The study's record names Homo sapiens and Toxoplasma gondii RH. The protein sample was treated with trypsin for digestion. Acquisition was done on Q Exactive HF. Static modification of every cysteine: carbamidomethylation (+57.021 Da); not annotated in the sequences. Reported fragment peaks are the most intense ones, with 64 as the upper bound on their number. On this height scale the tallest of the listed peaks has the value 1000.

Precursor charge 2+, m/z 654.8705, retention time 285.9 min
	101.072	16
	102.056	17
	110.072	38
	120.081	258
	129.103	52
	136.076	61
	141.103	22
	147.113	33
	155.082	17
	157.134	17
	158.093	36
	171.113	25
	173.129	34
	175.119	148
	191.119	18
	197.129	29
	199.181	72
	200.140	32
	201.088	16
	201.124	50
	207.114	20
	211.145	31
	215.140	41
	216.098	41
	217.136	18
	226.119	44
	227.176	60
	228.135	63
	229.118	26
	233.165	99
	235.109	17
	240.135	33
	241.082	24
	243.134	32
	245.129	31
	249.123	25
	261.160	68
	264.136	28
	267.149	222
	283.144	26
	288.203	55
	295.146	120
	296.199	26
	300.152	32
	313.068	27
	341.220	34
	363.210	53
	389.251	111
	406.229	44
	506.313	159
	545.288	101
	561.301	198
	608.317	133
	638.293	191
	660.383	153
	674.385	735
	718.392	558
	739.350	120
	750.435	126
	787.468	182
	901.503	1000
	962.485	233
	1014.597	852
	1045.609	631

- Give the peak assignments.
  175.119 = y1 +R, 288.203 = y2 +L, 389.251 = y3 +T, 561.301 = y5 +GD, 674.385 = y6 +L, 787.468 = y7 +I, 901.503 = y8 +N, 1014.597 = y9 +L, 295.146 = b2 +FF, 158.093 = y1-NH3, 267.149 = a2, 171.113 = int. LG, 197.129 = int. TL-H2O, 199.181 = int. IL-CO, 200.140 = int. LN-CO, 215.140 = int. TL, 227.176 = int. IL, 228.135 = int. LN, 233.165 = int. FL-CO, 261.160 = int. FL, 341.220 = int. LNI, 120.081 = imm(F)

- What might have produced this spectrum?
  FFLNILGDTLR
Estimated confidence: secure, 99%

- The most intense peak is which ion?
  m/z 901.503 represents y8, namely the last 8 residues (NILGDTLR), charge 1+.

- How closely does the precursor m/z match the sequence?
  Calculated m/z: 654.8692; error: +2.0 ppm.